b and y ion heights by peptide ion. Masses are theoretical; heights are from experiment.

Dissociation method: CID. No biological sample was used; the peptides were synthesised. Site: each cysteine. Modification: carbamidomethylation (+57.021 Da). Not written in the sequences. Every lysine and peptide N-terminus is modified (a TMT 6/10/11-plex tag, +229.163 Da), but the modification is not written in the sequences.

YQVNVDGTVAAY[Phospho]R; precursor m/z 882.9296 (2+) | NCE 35
• 393.234   8 [b1]
• 418.149   2 [y2]
• 489.186   4 [y3]
• 521.292   13 [b2]
• 560.223   9 [y4]
• 620.361   12 [b3]
• 659.291   8 [y5]
• 734.403   13 [b4]
• 760.339   2 [y6]
• 817.360   63 [y7]
• 833.472   100 [b5]
• 932.387   10 [y8]
• 948.499   71 [b6]
• 1005.520   3 [b7]
• 1031.456   5 [y9]
• 1106.568   9 [b8]
• 1145.499   8 [y10]
• 1205.636   8 [b9]
• 1244.567   5 [y11]
• 1276.673   5 [b10]
• 1347.711   4 [b11]
• 1372.626   2 [y12]
• 1590.740   4 [b12]

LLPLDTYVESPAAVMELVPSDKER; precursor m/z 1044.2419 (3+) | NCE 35
• 331.213   10 [y3²⁺]
• 343.254   15 [b1]
• 456.338   31 [b2]
• 480.769   14 [y6²⁺]
• 530.303   2 [y7²⁺]
• 586.845   8 [y8²⁺]
• 651.367   3 [y9²⁺]
• 661.419   14 [y3]
• 666.475   8 [b4]
• 716.887   6 [y10²⁺]
• 766.421   3 [y11²⁺]
• 776.446   3 [y4]
• 781.502   42 [b5]
• 801.940   2 [y12²⁺]
• 837.458   1 [y13²⁺]
• 863.478   3 [y5]
• 882.550   14 [b6]
• 885.985   20 [y14²⁺]
• 929.501   25 [y15²⁺]
• 960.531   100 [y6]
• 994.022   8 [y16²⁺]
• 1045.613   2 [b7]
• 1059.600   21 [y7]
• 1125.088   6 [y18²⁺]
• 1144.682   25 [b8]
• 1172.684   15 [y8]
• 1175.612   58 [y19²⁺]
• 1233.125   11 [y20²⁺]
• 1273.724   28 [b9]
• 1289.667   3 [y21²⁺]
• 1301.726   14 [y9]
• 1338.194   84 [y22²⁺]
• 1360.756   34 [b10]
• 1394.736   23 [y23²⁺]
• 1414.282   2 [b22²⁺]
• 1432.767   22 [y10]
• 1478.803   14 [b23²⁺]
• 1528.846   4 [b12]
• 1531.835   6 [y11]
• 1599.883   4 [b13]
• 1602.872   6 [y12]
• 1673.909   1 [y13]
• 1698.952   6 [b14]
• 1770.962   10 [y14]
• 1829.992   1 [b15]
• 1857.994   6 [y15]
• 1959.035   1 [b16]
• 1987.037   2 [y16]

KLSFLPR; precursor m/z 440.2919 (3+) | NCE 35
• 175.119   5 [y1]
• 272.172   4 [y2]
• 294.218   17 [b1²⁺]
• 350.760   10 [b2²⁺]
• 385.256   5 [y3]
• 394.276   20 [b3²⁺]
• 467.810   40 [b4²⁺]
• 524.352   100 [b5²⁺]
• 532.324   7 [y4]
• 572.878   7 [b6²⁺]
• 587.428   1 [b1]
• 619.356   10 [y5]
• 732.440   9 [y6]
• 1047.697   1 [b5]

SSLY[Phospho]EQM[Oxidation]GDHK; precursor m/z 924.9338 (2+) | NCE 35
• 317.202   3 [b1]
• 376.276   17 [y1]
• 404.234   4 [b2]
• 513.335   100 [y2]
• 517.318   4 [b3]
• 628.362   3 [y3]
• 685.383   8 [y4]
• 737.300   1 [b10²⁺]
• 760.348   7 [b4]
• 766.836   4 [y10²⁺]
• 832.418   5 [y5]
• 889.391   16 [b5]
• 960.477   4 [y6]
• 1017.449   9 [b6]
• 1089.520   4 [y7]
• 1164.485   6 [b7]
• 1221.506   3 [b8]
• 1332.549   2 [y8]
• 1336.533   63 [b9]
• 1445.633   3 [y9]
• 1473.592   7 [b10]
• 1532.665   3 [y10]

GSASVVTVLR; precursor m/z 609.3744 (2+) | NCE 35
• 175.119   21 [y1]
• 287.192   17 [b1]
• 288.203   9 [y2]
• 374.224   16 [b2]
• 387.271   7 [y3]
• 445.261   17 [b3]
• 466.282   3 [y9²⁺]
• 488.319   16 [y4]
• 532.293   32 [b4]
• 587.388   100 [y5]
• 631.361   80 [b5]
• 686.456   12 [y6]
• 730.430   92 [b6]
• 773.488   26 [y7]
• 831.477   61 [b7]
• 844.525   27 [y8]
• 930.546   52 [b8]
• 931.557   45 [y9]
• 1043.630   90 [b9]

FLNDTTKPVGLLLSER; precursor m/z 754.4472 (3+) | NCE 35
• 304.162   1 [y2]
• 377.239   10 [b1]
• 391.194   2 [y3]
• 490.323   7 [b2]
• 504.278   3 [y4]
• 604.366   7 [b3]
• 617.362   9 [y5]
• 639.877   79 [b7²⁺]
• 670.927   13 [y10²⁺]
• 688.403   4 [b8²⁺]
• 719.393   89 [b4]
• 721.451   17 [y11²⁺]
• 730.446   2 [y6]
• 737.937   20 [b9²⁺]
• 766.448   6 [b10²⁺]
• 771.974   100 [y12²⁺]
• 787.467   11 [y7]
• 820.440   6 [b5]
• 822.990   25 [b11²⁺]
• 829.488   8 [y13²⁺]
• 879.532   31 [b12²⁺]
• 886.536   17 [y8]
• 921.488   6 [b6]
• 936.074   23 [b13²⁺]
• 943.051   23 [y15²⁺]
• 979.590   5 [b14²⁺]
• 983.588   50 [y9]
• 1044.111   39 [b15²⁺]
• 1278.746   3 [b7]

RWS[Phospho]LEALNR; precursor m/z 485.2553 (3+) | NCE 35
• 175.119   14 [y1]
• 193.639   9 [b1²⁺]
• 201.627   1 [y3²⁺]
• 237.145   3 [y4²⁺]
• 286.679   13 [b2²⁺]
• 289.162   10 [y2]
• 301.666   4 [y5²⁺]
• 358.208   1 [y6²⁺]
• 370.178   29 [b3²⁺]
• 386.271   18 [b1]
• 402.246   30 [y3]
• 426.720   6 [b4²⁺]
• 441.708   28 [y7²⁺]
• 473.283   100 [y4]
• 491.241   13 [b5²⁺]
• 526.760   54 [b6²⁺]
• 534.747   19 [y8²⁺]
• 572.351   2 [b2]
• 583.302   18 [b7²⁺]
• 602.326   56 [y5]
• 640.323   32 [b8²⁺]
• 715.410   67 [y6]
• 739.349   2 [b3]
• 882.408   2 [y7]

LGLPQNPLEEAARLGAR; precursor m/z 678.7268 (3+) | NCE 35
• 286.685   1 [y5²⁺]
• 303.178   4 [y3]
• 322.204   2 [y6²⁺]
• 343.254   13 [b1]
• 357.722   16 [y7²⁺]
• 400.276   26 [b2]
• 416.262   11 [y4]
• 422.243   21 [y8²⁺]
• 486.765   11 [y9²⁺]
• 513.360   72 [b3]
• 572.363   2 [y5]
• 591.833   22 [y11²⁺]
• 610.413   4 [b4]
• 643.400   4 [y6]
• 648.855   4 [y12²⁺]
• 712.884   2 [y13²⁺]
• 714.437   9 [y7]
• 738.471   19 [b5]
• 761.410   100 [y14²⁺]
• 809.959   13 [b13²⁺]
• 817.952   9 [y15²⁺]
• 843.480   5 [y8]
• 846.463   92 [y16²⁺]
• 852.514   43 [b6]
• 866.501   5 [b14²⁺]
• 895.012   8 [b15²⁺]
• 930.531   53 [b16²⁺]
• 972.522   3 [y9]
• 1062.651   2 [b8]
• 1182.659   2 [y11]
• 1191.693   4 [b9]
• 1320.736   4 [b10]